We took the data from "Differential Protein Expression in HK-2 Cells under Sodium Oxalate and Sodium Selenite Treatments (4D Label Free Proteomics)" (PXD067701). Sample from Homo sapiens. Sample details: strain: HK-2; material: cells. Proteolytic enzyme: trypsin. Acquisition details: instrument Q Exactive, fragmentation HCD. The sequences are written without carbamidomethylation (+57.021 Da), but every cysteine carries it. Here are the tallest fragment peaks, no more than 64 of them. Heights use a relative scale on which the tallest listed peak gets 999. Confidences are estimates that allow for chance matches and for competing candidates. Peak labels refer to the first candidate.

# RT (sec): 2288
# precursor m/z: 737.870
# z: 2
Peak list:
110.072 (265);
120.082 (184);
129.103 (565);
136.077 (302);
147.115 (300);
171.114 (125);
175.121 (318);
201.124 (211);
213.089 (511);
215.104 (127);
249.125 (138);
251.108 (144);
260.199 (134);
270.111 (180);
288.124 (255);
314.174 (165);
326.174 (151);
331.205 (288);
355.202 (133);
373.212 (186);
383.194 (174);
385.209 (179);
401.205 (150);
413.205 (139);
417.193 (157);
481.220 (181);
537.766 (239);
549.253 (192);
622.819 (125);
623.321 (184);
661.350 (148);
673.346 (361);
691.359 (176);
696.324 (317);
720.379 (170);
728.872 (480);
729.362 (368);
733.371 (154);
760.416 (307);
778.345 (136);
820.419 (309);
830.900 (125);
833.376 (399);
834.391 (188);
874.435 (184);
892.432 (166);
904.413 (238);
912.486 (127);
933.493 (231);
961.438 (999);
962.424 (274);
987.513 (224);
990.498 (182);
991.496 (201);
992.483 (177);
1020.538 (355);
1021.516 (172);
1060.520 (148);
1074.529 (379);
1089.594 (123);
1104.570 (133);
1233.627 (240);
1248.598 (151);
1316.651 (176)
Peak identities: y1 (175.121), y4 (549.253), y5 (696.324), y6 (833.376), y6^2 (417.193), y7 (904.413), y8 (961.438), y8^2 (481.220), y9 (1074.529), y9^2 (537.766), y11^2 (622.819), y12^2 (673.346), b3 (288.124), b4 (401.205), b2-H2O (213.089), b3-H2O (270.111), b4-H2O (383.194), a4 (373.212), prec-H2O^2 (728.872), prec-NH3^2 (729.362), imm. H (110.072), imm. F (120.082), y11^2+i (623.321)
Peptide: ETGLLGAHFVCDR (confidence 0.99)
Modifications: only the fixed ones
Chemical formula: C63H99N19O20S
Calculated monoisotopic mass: 1473.7034 Da
Share of listed intensity explained: 46%
Cleavages seen: 10 of 12
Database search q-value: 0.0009
Species: Homo sapiens
Precursor neutral mass: 1473.725 Da
Termini: one end was not made by the enzyme